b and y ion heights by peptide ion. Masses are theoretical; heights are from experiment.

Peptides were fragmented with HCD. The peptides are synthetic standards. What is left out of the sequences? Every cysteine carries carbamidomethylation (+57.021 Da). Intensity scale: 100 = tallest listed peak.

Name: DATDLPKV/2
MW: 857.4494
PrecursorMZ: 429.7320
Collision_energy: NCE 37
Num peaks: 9
118.0863 7 y1
187.0713 33 b2
246.1812 35 y2
288.1190 4 b3
343.2340 100 y3
403.1460 1 b4
456.3181 15 y4
571.3450 8 y5
672.3926 7 y6

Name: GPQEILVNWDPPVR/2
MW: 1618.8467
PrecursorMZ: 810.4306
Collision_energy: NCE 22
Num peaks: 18
155.0815 2 b2
175.1190 10 y1
283.1401 3 b3
412.1827 14 b4
468.2929 100 y4
525.2667 21 b5
583.3198 16 y5
638.3508 21 b6
737.4192 30 b7
769.3992 17 y6
851.4622 9 b8
883.4421 47 y7
982.5105 35 y8
1037.5415 7 b9
1095.5946 46 y9
1152.5684 48 b10
1208.6786 9 y10
1337.7212 8 y11

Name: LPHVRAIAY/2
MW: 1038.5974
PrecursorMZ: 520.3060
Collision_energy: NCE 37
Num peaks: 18
182.0812 59 y1
211.1441 10 b2
253.1183 18 y2
302.1899 3 b5²⁺
337.7085 30 b6²⁺
348.2030 5 b3
394.2505 3 b7²⁺
415.2376 85 y7²⁺
429.7690 3 b8²⁺
463.7640 45 y8²⁺
593.3406 28 y5
603.3726 3 b5
674.4097 20 b6
692.4090 85 y6
787.4937 5 b7
829.4679 100 y7
858.5308 5 b8
926.5207 32 y8

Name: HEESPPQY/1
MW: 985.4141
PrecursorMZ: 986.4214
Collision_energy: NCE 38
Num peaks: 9
182.0812 2 y1
267.1088 55 b2
310.1397 7 y2
396.1514 9 b3
407.1925 56 y3
483.1834 15 b4
504.2453 100 y4
580.2361 3 b5
591.2773 4 y5

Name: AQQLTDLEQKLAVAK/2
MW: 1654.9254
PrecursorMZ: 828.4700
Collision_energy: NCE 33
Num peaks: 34
147.1128 23 y1
200.1030 88 b2
218.1499 55 y2
317.2183 25 y3
328.1616 100 b3
388.2554 25 y4
441.2456 17 b4
500.3135 5 y9²⁺
501.3395 22 y5
542.2933 7 b5
557.8270 3 y10²⁺
578.3038 3 b10²⁺
608.3508 9 y11²⁺
629.4344 19 y6
634.8459 2 b11²⁺
657.3203 7 b6
664.8928 5 y12²⁺
670.3644 5 b12²⁺
728.9221 19 y13²⁺
757.4930 19 y7
770.4043 8 b7
792.9514 3 y14²⁺
886.5356 31 y8
999.6197 28 y9
1027.5055 5 b9
1114.6466 40 y10
1155.6005 2 b10
1215.6943 79 y11
1268.6844 7 b11
1328.7784 37 y12
1339.7216 13 b12
1438.7900 8 b13
1456.8369 17 y13
1509.8271 2 b14

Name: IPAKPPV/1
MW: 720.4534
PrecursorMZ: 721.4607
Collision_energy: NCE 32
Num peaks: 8
211.1441 10 b2
215.1390 17 y2
282.1812 11 b3
312.1918 100 y3
410.2762 23 b4
440.2867 4 y4
507.3289 8 b5
608.3766 4 y6

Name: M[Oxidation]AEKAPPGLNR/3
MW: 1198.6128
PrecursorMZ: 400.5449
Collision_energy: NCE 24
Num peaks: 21
175.1190 4 y1
219.0798 5 b2
274.1309 2 b5²⁺
278.6637 10 y5²⁺
289.1619 7 y2
322.6573 21 b6²⁺
327.1901 47 y6²⁺
348.1224 4 b3
371.1836 1 b7²⁺
402.2459 7 y3
426.7561 3 y8²⁺
456.2364 1 b9²⁺
459.2674 45 y4
476.2173 5 b4
491.2774 4 y9²⁺
526.7960 7 y10²⁺
547.2545 21 b5
556.3202 100 y5
644.3073 4 b6
653.3729 18 y6
724.4100 4 y7

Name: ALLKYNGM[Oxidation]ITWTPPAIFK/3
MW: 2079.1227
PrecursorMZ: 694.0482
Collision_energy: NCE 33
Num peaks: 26
147.1128 6 y1
185.1284 16 b2
294.1812 9 y2
298.2125 3 b3
336.7076 8 y6²⁺
380.7213 2 b7²⁺
407.2653 3 y3
426.3075 2 b4
454.2390 5 b8²⁺
478.3024 2 y4
561.3048 10 b10²⁺
575.3552 17 y5
589.3708 2 b5
672.4079 100 y6
703.4138 3 b6
704.8683 1 b12²⁺
760.4352 19 b7
773.4556 35 y7
837.4396 1 b15²⁺
907.4706 20 b8
948.5081 1 y16²⁺
959.5349 23 y8
1020.5547 4 b9
1060.5826 12 y9
1121.6023 5 b10
1173.6666 2 y10

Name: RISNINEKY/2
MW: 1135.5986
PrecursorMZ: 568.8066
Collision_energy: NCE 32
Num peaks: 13
182.0812 18 y1
270.1924 4 b2
292.6794 3 b5²⁺
310.1761 27 y2
357.2245 5 b3
414.2221 4 b7²⁺
439.2187 3 y3
471.2674 43 b4
584.3515 51 b5
666.3457 3 y5
698.3944 65 b6
827.4370 100 b7
955.5320 11 b8

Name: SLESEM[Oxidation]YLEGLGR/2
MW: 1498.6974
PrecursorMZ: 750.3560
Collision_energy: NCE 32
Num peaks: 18
175.1190 12 y1
201.1234 100 b2
232.1404 56 y2
330.1660 22 b3
345.2245 10 y3
402.2459 99 y4
417.1980 5 b4
477.7393 5 y8²⁺
531.2885 82 y5
546.2406 5 b5
644.3726 68 y6
693.2760 3 b6
807.4359 66 y7
856.3393 2 b7
954.4713 30 y8
1083.5139 15 y9
1170.5459 42 y10
1299.5885 22 y11

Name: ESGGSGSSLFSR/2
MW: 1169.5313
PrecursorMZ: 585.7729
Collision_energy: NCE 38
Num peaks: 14
175.1190 33 y1
217.0819 9 b2
262.1510 42 y2
274.1034 2 b3
331.1248 1 b4
409.2194 66 y3
522.3035 38 y4
609.3355 64 y5
696.3675 51 y6
753.3890 100 y7
840.4210 40 y8
897.4424 23 y9
954.4639 48 y10
1041.4960 7 y11

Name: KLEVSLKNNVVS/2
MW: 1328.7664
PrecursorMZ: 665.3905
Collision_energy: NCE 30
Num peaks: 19
205.1183 17 y2
242.1863 25 b2
371.2289 28 b3
470.2973 42 b4
513.8007 28 b9²⁺
557.3293 14 b5
563.3350 100 b10²⁺
612.8691 72 b11²⁺
660.3675 11 y6
670.4134 44 b6
773.4516 6 y7
798.5084 14 b7
860.4836 28 y8
912.5513 8 b8
959.5520 11 y9
1026.5942 8 b9
1088.5946 22 y10
1125.6626 17 b10
1201.6787 14 y11

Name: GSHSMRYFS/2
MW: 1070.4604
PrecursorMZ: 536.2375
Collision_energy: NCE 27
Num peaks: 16
106.0499 30 y1
145.0608 34 b2
253.1183 7 y2
282.1197 20 b3
328.6503 5 b6²⁺
369.1517 12 b4
410.1819 17 b7²⁺
464.2107 100 y7²⁺
483.7162 25 b8²⁺
507.7267 13 y8²⁺
572.2827 4 y4
656.2933 8 b6
703.3232 26 y5
790.3552 92 y6
819.3566 10 b7
927.4141 8 y7

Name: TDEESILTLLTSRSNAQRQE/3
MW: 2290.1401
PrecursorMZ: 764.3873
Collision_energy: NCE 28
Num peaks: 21
148.0604 6 y1
217.0819 42 b2
346.1245 23 b3
475.1671 11 b4
538.2656 3 y9²⁺
560.2787 1 y4
562.1991 6 b5
588.7894 12 y10²⁺
645.3315 18 y11²⁺
675.2832 4 b6
701.8735 21 y12²⁺
730.3856 2 b13²⁺
752.3973 65 y13²⁺
788.3672 1 b7
808.9394 100 y14²⁺
865.4814 40 y15²⁺
908.9974 79 y16²⁺
973.5187 47 y17²⁺
1038.0400 58 y18²⁺
1072.5508 2 b19²⁺
1095.5535 13 y19²⁺